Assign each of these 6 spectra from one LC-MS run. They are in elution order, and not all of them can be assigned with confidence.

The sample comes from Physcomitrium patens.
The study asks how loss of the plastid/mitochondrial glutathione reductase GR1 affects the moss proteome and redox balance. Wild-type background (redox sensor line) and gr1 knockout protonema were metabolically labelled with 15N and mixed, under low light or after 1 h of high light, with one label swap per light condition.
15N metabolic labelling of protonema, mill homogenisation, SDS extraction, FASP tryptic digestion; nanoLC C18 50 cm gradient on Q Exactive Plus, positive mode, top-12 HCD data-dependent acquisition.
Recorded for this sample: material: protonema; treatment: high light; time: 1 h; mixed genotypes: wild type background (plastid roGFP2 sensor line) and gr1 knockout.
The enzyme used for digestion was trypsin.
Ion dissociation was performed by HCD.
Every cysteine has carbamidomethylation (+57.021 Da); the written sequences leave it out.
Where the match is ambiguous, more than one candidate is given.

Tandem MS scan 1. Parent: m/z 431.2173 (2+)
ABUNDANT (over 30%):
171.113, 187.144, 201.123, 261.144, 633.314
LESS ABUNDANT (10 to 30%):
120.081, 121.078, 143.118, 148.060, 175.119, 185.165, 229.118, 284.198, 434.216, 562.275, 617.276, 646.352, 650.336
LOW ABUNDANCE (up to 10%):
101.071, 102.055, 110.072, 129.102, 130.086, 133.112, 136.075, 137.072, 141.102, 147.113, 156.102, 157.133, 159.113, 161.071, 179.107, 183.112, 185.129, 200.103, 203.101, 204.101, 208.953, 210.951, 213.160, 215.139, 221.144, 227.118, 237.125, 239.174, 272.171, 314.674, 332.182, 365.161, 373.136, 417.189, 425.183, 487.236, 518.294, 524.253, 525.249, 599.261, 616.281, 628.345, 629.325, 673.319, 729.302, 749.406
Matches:
- DIAQCVR (60%)
Fragment assignments: imm Q = 101.071, y1 = 175.119, a2 = 201.123, b2 = 229.118, y3-NH3 = 417.189, y3 = 434.216, y4 = 562.275, y5-NH3 = 616.281, y5 = 633.314

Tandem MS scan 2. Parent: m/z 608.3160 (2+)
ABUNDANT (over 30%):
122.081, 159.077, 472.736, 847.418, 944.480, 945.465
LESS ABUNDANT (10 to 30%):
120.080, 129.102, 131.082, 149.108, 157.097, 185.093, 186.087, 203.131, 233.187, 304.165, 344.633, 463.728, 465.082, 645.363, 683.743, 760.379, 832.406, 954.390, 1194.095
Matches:
- SAIPSDGELQAK (90%)
Fragment assignments: y1-H2O = 129.102, a2 = 131.082, internal PS-CO = 157.097, b2 = 159.077, internal PS = 185.093, y9-H2O^2 = 463.728, y9^2 = 472.736, y6 = 645.363, y7 = 760.379, y8 = 847.418, y9 = 944.480

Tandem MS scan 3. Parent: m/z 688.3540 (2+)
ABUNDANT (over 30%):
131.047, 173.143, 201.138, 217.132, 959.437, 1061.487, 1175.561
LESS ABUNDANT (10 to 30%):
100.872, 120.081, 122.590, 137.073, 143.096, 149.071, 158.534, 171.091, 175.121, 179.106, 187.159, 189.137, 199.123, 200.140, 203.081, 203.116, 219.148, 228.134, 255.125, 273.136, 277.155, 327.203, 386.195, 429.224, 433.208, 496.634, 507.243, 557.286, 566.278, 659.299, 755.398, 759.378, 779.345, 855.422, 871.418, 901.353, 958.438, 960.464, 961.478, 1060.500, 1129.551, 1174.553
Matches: no peptide assigned

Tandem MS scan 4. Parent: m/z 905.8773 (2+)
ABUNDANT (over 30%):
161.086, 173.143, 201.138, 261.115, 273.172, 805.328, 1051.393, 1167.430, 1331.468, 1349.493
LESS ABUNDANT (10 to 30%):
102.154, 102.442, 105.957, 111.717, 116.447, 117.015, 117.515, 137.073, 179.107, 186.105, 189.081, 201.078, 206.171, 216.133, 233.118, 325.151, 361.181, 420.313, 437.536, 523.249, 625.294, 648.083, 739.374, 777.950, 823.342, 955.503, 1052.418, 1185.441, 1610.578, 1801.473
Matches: unidentified

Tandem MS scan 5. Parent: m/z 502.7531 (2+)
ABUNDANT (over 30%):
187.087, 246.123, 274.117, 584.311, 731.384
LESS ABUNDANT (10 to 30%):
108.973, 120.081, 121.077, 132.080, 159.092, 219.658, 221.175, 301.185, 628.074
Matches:
- SWFPWGPK (75%)
Fragment assignments: imm F = 120.081, imm W = 159.092, a2 = 246.123, b2 = 274.117, y3 = 301.185, y5 = 584.311, y6 = 731.384

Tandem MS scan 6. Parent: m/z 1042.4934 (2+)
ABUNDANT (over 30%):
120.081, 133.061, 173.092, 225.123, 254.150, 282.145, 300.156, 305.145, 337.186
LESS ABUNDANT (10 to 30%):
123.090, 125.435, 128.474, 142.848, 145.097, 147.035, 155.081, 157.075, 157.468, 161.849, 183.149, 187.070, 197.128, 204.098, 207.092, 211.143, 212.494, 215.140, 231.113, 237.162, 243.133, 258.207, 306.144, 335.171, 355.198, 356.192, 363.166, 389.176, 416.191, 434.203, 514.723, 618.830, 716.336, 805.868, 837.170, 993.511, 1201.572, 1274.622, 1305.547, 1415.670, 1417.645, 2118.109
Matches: no reliable match